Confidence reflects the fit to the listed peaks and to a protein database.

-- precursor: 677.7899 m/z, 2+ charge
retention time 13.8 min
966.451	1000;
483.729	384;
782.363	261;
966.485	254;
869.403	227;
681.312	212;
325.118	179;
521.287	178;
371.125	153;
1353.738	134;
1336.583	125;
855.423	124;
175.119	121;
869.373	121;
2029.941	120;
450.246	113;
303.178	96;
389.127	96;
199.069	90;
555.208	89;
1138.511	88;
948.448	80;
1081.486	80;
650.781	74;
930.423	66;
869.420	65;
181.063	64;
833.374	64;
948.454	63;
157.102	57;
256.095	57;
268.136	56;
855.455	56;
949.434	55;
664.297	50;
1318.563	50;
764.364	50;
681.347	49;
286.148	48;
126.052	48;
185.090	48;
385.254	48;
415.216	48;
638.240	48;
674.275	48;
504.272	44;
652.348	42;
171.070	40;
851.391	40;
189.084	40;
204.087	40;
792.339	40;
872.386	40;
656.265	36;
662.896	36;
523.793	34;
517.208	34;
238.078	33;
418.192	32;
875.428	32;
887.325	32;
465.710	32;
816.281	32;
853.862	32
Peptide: ESGDPSTC(cam)AFQR (confidence 99%)
Modifications: carbamidomethylation on C8
Elemental formula: C54H83N17O22S
Share of listed intensity explained: 61%
Cleavages seen: 10 of 11
Precursor neutral mass: 1353.565 Da
Residues the ladder does not order: E1-S2
Annotated peaks: 175.119 y1; 189.084 a2; 199.069 b2-H2O; 256.095 b3-H2O; 286.148 y2-NH3; 303.178 y2; 371.125 b4-H2O; 389.127 b4; 450.246 y3; 483.729 y8++; 517.208 internal PSTC(cam)A; 521.287 y4; 555.208 b6-H2O; 656.265 b7-H2O; 664.297 y5-NH3; 674.275 b7; 681.312 y5; 764.364 y6-H2O; 782.363 y6; 816.281 b8-H2O; 851.391 y7-H2O; 869.403 y7; 887.325 b9-H2O; 948.448 y8-H2O; 949.434 y8-NH3; 966.451 y8; 1081.486 y9; 1138.511 y10

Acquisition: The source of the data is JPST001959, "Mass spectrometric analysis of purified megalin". The sample derives from Rattus rattus. Megalin was purified from rat tissue and analysed by mass spectrometry to identify co-purified proteins that may be endogenous ligands. The study consists of a single run of the purified megalin preparation. Sample details: extract: purified megalin with co-purified proteins. Digestion was done with trypsin. MS instrument: TripleTOF 5600.